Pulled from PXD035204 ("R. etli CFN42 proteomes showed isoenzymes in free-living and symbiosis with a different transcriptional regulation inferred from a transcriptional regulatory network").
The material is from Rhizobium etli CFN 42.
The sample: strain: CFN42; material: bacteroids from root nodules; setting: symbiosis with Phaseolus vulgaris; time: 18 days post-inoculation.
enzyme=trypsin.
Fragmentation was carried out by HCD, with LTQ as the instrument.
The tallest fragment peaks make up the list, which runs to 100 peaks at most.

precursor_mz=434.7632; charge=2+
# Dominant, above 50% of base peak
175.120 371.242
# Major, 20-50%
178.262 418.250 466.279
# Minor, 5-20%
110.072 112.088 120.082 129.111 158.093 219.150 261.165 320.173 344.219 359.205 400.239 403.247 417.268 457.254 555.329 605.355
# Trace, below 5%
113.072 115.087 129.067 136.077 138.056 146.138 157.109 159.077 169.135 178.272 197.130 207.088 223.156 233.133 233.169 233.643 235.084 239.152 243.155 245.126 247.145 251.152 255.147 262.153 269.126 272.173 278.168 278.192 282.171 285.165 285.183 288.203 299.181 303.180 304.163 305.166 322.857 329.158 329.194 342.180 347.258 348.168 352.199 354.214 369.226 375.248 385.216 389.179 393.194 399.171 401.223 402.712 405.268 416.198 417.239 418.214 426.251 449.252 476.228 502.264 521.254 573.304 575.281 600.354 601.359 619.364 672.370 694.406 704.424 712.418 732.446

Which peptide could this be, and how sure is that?
FVRPPPR, near certain, 98%

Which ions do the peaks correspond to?
175.12 -> y1; 272.17 -> y2; 369.23 -> y3; 466.28 -> y4; 233.64 -> y4^2; 247.15 -> b2; 403.25 -> b3; 299.18 -> b5^2; 694.41 -> b6; 157.11 -> y1-18; 158.09 -> y1-17; 255.15 -> y2-17; 352.20 -> y3-17; 449.25 -> y4-17; 605.36 -> y5-17; 303.18 -> y5-17^2; 704.42 -> y6-17; 219.15 -> a2; 375.25 -> a3; 426.25 -> p-17^2; 112.09 -> R-17 immonium; 120.08 -> F immonium